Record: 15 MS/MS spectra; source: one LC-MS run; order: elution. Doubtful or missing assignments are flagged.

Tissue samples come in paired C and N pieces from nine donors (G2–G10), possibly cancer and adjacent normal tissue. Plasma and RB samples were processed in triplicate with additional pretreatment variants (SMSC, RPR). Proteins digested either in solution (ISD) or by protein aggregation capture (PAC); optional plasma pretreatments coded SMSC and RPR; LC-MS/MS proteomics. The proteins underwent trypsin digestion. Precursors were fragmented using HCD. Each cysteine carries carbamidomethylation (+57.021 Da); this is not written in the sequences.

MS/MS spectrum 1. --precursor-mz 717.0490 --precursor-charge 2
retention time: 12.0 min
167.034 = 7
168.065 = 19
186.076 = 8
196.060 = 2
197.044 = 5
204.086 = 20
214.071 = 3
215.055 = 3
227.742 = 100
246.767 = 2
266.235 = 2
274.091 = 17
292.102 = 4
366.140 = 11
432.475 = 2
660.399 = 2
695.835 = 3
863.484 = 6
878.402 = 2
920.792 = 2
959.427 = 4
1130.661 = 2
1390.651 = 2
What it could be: no reliable match

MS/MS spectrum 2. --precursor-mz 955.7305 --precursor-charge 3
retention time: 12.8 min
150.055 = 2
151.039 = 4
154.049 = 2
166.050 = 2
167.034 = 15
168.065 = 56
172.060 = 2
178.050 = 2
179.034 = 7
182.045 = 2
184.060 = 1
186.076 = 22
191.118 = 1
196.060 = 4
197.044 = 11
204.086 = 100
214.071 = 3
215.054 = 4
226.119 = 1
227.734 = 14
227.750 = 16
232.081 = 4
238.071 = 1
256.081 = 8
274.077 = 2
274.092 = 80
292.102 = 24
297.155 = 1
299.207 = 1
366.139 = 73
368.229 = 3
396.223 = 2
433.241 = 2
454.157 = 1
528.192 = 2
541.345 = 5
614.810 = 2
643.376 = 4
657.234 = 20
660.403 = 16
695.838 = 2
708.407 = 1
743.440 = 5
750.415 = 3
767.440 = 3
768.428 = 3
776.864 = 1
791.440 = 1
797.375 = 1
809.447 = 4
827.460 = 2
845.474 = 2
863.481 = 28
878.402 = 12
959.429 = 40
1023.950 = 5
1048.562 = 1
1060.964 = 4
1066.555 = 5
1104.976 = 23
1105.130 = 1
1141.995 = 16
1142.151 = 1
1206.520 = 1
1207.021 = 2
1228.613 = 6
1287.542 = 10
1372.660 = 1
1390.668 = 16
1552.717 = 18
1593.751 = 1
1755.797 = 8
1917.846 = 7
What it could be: unidentified

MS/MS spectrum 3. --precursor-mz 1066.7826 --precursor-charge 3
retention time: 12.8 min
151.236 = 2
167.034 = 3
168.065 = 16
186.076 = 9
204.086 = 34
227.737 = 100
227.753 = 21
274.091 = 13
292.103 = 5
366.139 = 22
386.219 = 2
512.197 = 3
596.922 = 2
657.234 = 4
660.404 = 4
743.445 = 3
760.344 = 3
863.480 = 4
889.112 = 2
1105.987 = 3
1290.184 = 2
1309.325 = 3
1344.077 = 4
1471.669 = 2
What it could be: unassigned

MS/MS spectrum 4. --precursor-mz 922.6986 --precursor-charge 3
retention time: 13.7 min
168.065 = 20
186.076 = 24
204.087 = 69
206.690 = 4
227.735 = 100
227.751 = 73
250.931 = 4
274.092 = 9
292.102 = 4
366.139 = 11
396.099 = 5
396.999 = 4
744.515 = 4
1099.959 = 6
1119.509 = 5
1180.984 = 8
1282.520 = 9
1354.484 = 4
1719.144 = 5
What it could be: unassigned

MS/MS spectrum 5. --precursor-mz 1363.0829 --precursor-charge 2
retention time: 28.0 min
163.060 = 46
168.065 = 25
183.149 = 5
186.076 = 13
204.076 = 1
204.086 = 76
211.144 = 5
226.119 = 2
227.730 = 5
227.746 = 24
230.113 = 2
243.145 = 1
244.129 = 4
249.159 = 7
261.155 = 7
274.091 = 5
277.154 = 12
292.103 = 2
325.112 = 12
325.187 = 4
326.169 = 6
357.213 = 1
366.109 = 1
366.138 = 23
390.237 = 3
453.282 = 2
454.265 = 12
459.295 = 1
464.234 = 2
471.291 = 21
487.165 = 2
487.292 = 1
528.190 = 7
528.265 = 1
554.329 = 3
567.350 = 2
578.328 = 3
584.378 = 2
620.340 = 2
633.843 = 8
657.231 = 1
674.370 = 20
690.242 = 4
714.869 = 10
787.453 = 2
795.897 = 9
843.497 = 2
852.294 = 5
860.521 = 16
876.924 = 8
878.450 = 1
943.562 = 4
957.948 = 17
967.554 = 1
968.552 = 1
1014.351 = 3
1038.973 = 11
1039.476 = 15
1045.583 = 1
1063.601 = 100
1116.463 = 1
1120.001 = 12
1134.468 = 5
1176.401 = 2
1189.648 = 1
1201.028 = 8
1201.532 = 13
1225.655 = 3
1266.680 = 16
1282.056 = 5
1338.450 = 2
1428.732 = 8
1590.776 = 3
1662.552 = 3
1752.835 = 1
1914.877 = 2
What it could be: unknown

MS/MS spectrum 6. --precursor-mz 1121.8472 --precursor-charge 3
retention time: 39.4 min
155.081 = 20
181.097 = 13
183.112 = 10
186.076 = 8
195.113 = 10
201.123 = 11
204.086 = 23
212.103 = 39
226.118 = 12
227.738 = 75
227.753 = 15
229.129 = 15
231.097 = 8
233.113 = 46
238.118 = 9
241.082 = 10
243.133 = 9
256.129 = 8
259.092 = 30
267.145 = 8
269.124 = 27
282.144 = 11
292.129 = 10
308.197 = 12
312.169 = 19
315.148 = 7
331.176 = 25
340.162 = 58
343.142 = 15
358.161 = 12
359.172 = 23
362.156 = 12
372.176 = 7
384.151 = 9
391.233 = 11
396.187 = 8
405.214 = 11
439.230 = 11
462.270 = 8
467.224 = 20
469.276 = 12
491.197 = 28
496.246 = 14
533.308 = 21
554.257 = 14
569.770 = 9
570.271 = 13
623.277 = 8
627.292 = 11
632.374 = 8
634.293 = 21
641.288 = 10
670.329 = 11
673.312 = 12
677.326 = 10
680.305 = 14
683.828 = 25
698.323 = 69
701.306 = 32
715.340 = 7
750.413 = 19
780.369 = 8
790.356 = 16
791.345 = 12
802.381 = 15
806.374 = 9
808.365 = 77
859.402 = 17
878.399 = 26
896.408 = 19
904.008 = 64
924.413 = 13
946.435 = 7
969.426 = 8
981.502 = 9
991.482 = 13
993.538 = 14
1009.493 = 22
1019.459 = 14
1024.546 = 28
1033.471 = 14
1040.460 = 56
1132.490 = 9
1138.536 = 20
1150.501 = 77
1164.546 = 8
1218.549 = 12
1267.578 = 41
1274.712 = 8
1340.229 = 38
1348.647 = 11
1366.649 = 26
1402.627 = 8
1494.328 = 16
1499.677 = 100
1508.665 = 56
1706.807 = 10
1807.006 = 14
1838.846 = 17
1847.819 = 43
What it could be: unknown

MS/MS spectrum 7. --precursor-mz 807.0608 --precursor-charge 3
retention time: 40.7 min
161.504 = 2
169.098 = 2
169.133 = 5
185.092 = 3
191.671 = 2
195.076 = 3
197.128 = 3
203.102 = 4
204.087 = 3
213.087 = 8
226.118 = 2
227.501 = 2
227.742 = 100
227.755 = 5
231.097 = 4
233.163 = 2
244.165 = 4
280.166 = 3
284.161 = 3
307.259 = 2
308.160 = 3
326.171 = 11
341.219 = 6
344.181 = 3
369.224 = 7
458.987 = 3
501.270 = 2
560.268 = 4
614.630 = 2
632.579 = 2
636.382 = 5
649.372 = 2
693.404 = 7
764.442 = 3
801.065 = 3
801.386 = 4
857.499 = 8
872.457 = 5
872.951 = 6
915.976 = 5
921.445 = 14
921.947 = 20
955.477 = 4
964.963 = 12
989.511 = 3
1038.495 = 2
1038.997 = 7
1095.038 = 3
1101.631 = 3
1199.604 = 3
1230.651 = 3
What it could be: unidentified

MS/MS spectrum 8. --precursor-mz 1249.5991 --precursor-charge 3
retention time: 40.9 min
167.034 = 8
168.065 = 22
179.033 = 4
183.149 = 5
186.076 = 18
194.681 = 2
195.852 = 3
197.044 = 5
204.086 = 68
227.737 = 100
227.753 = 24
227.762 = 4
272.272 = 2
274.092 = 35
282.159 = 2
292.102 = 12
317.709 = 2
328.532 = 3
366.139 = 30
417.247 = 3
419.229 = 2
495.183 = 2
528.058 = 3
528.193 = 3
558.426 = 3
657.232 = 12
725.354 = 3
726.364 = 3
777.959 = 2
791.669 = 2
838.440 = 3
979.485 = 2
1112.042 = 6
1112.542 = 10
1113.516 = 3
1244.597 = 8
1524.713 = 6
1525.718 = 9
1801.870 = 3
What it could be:
1. ASQLSTHLPTCAEGAPIGSGSSDSSMLDSATSLIQAAK 60%
2. anything else 40%
Labelled peaks: 417.247 y4, 725.354 b7, 838.440 b8, 1112.042 y23^2+, 1112.542 y23^2+ isotope, 1524.713 b15, 1525.718 b15 isotope

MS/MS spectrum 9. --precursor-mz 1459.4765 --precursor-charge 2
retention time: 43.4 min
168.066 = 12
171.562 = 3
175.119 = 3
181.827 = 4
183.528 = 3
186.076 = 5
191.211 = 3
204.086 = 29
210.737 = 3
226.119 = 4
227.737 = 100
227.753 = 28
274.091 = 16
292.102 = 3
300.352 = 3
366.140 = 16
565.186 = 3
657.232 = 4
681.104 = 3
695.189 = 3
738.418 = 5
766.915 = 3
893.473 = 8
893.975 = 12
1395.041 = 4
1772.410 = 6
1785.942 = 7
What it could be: unassigned

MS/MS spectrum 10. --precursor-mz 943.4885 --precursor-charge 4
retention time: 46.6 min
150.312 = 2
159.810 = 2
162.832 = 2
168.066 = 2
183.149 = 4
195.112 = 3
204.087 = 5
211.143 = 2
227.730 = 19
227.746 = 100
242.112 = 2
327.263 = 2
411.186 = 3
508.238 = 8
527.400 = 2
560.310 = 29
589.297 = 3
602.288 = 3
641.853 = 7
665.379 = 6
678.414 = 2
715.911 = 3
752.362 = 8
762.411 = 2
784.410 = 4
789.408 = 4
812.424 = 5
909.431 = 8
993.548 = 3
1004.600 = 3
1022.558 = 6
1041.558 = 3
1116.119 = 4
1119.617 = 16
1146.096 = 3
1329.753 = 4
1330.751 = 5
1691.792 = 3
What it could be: unassigned

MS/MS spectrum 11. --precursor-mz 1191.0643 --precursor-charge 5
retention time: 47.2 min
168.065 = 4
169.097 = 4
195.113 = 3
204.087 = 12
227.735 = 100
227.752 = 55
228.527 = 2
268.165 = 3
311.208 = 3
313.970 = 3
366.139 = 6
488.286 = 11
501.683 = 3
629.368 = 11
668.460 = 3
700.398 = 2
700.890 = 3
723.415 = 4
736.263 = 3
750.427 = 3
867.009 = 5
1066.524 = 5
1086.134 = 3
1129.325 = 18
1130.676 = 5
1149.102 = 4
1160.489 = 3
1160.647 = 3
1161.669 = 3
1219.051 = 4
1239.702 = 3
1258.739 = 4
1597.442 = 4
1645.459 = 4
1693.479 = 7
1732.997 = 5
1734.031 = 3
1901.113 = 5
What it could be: no confident match

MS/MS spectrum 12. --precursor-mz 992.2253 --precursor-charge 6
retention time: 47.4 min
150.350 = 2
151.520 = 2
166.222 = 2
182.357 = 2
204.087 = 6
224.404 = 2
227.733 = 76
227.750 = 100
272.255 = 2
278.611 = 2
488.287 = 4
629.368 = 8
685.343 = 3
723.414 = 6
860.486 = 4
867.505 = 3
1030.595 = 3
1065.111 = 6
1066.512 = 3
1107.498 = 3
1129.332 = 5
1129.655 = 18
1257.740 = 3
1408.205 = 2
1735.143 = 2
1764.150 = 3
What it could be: no peptide assigned

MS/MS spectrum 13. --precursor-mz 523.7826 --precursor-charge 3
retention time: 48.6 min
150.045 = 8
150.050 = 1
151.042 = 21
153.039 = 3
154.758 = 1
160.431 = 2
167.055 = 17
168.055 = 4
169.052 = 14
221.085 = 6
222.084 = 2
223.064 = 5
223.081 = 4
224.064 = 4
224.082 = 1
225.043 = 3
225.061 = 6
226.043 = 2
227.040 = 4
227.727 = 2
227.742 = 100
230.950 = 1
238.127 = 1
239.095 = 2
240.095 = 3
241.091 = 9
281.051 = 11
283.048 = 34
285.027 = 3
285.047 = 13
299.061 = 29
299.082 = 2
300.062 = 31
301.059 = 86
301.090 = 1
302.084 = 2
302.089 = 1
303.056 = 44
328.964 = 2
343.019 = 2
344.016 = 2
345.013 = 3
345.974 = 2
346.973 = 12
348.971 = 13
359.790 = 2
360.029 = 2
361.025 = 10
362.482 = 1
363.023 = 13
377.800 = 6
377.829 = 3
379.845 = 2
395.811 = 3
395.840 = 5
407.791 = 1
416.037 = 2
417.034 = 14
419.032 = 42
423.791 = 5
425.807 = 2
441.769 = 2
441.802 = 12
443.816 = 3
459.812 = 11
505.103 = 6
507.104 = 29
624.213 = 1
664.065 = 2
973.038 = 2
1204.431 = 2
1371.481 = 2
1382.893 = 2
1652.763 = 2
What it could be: unassigned

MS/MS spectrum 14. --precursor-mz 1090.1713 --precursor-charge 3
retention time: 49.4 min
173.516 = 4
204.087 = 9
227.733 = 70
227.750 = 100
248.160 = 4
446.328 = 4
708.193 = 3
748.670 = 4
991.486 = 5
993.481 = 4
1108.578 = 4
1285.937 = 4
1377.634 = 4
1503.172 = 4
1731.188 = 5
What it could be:
1. SGTIFDNFLITNDEAYAEEFGNETWGVTK 60%
2. anything else 40%
Labelled peaks: 248.160 y2, 991.486 y9, 1108.578 b10, 1503.172 y26-H2O^2+

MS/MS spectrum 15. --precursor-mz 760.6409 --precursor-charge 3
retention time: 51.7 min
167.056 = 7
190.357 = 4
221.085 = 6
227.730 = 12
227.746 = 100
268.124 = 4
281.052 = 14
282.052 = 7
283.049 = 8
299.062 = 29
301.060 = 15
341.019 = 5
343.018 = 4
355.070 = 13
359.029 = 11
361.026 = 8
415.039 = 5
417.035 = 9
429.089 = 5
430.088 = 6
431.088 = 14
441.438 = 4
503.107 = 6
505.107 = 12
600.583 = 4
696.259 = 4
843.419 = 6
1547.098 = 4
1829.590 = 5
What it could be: no confident match